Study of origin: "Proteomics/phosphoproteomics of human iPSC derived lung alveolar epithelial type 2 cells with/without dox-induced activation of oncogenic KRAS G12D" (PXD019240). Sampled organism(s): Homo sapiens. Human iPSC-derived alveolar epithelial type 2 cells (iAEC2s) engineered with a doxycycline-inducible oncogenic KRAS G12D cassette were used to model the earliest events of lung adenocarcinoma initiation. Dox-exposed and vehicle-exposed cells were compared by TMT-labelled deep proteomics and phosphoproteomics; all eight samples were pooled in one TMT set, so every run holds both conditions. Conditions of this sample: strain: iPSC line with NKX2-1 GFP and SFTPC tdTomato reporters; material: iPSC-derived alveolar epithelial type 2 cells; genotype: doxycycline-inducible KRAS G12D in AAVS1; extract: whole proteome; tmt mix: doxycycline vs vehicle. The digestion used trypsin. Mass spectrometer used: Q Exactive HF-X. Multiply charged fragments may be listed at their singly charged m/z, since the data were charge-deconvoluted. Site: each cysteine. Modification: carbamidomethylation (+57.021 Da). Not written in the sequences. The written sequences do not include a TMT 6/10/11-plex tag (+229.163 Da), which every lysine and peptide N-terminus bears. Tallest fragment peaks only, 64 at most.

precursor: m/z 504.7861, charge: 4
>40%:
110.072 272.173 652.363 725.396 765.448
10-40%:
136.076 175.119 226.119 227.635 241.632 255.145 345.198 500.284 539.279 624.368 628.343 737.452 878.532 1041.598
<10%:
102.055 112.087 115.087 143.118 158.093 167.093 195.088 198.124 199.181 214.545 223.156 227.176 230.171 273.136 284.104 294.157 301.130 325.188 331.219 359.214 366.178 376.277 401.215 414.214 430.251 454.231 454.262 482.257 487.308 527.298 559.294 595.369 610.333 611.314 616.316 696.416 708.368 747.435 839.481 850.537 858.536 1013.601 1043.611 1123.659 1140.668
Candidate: DHGLLIYHIPQVEPR [99%]
Mods: only the fixed ones
Molecular formula: C90[13C]4H147N24[15N]O24
Mass error: -0.1 ppm
Matched intensity: 89%
Bonds covered: 13 of 14
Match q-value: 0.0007
Protein match: Small ribosomal subunit protein mS40 (MRPS18B, Q9Y676)
Residues: 159-173
Protein's organism: Homo sapiens
Assigned peaks: immonium E at 102.055, immonium H at 110.072, immonium R-NH3 at 112.087, immonium Y at 136.076, y1-NH3 at 158.093, int HG-CO at 167.093, y1 at 175.119, int HG at 195.088, int PQ-CO at 198.124, int LL-CO at 199.181, int PQ at 226.119, int LL at 227.176, whole tag at 230.171, b2++ at 241.632, y2-NH3 at 255.145, y2 at 272.173, int YH-CO at 273.136, int YH at 301.130, int PQV at 325.188, b1 at 345.198, y3 at 401.215, int IYH at 414.214, int PQVE at 454.231, a2 at 454.262, b2 at 482.257, y4 at 500.284, int LIYH at 527.298, b3 at 539.279, y5-H2O at 610.333, y5-NH3 at 611.314, a4 at 624.368, y5 at 628.343, b4 at 652.363, y6-NH3 at 708.368, y6 at 725.396, a5 at 737.452, b5-H2O at 747.435, b5 at 765.448, a6 at 850.537, b6 at 878.532, a7 at 1013.601, b7 at 1041.598